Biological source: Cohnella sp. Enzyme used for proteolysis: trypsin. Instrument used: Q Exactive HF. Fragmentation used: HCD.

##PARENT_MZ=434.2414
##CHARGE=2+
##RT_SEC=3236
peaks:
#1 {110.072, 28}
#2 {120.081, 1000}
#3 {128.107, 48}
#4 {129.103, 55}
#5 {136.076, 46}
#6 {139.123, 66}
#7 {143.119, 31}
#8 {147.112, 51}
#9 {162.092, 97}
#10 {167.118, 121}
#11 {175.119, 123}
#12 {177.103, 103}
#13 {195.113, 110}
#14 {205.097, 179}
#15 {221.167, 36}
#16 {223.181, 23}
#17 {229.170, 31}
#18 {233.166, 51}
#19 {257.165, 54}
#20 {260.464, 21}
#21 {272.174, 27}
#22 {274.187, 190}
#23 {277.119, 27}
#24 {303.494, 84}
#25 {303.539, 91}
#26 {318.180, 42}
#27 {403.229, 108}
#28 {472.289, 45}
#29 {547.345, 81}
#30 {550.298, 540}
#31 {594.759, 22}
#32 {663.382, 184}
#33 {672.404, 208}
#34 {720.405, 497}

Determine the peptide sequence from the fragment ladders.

Precursor m/z = 434.2414, charge = 2+, neutral mass = 866.468 Da.

y-ion ladder, read starting at the C-terminus, from H2O plus a proton (19.018):
y1 175.119: +156.101 = R
y2 274.187: +99.068 = V
y3 403.229: +129.042 = E
y4 550.298: +147.069 = F
y5 663.382: +113.084 = L/I
y6 720.405: +57.023 = G
MH+ minus the last y ion: 147.07 = F

b ladder from the N-terminus, baseline proton = 1.007:
b2 205.097: +204.090 = tentatively F + G, order unknown
b3 318.180: +113.083 = L/I

Result: FGIFEVR, 866.465 Da (calculated). The mass differences alone cannot distinguish L from I.

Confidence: near certain
Ions assigned:
- 175.119: y1
- 274.187: y2
- 403.229: y3
- 550.298: y4
- 663.382: y5
- 720.405: y6
- 205.097: b2
- 318.180: b3
- 177.103: a2
- 277.119: internal FE
- 120.081: imm F